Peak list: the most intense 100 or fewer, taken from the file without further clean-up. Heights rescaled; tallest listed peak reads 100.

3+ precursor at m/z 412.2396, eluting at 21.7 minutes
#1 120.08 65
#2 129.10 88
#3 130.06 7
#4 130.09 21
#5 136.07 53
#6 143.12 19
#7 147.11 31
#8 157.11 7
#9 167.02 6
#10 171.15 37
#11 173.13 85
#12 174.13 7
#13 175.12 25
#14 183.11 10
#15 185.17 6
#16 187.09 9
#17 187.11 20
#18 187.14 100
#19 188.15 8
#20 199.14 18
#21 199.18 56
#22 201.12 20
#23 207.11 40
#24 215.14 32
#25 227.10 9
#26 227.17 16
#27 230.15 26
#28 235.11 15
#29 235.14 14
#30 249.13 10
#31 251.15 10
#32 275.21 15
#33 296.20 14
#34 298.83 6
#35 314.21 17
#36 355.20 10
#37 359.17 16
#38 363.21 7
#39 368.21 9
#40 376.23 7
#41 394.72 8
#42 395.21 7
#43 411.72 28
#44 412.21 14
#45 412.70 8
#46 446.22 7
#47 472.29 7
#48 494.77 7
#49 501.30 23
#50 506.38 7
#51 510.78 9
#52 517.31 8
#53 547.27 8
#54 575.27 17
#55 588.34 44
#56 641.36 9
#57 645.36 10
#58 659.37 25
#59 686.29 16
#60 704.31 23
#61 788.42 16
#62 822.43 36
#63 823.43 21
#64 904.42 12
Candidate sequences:
- TLVVYGTPEKK (prob. 99%)
Modifications: none
Theoretical neutral mass: 1233.6969 Da
Explained intensity: 38%
Cleavages seen: 7 of 10
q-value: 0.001
Measured neutral mass: 1233.697 Da
Order taken from the database: T1-L2, G6-T7, P8-E9
What each peak is: y1 +K = 147.11, y2 +K = 275.21, y4 +PE = 501.30, y4^2 = 251.15, y6 +GT = 659.37, y7 +Y = 822.43, b2 +TL = 215.14, b3 +V = 314.21, y1-H2O = 129.10, y1-NH3 = 130.09, y6-H2O = 641.36, b3-H2O = 296.20, a2 = 187.14, internal PEK = 355.20, imm Y = 136.07, a2 iso1 = 188.15, y7 iso1 = 823.43

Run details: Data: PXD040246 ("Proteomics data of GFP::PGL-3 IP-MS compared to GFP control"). The analysed material came from Caenorhabditis elegans. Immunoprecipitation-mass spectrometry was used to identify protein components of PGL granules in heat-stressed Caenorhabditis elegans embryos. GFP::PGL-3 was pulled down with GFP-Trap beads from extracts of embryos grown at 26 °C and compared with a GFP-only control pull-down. Experimental condition: material: embryos; treatment: heat stress (26 °C); extract: GFP-Trap immunoprecipitation. The peptides result from digestion with trypsin. Run on Orbitrap Exploris 480, fragmented with HCD.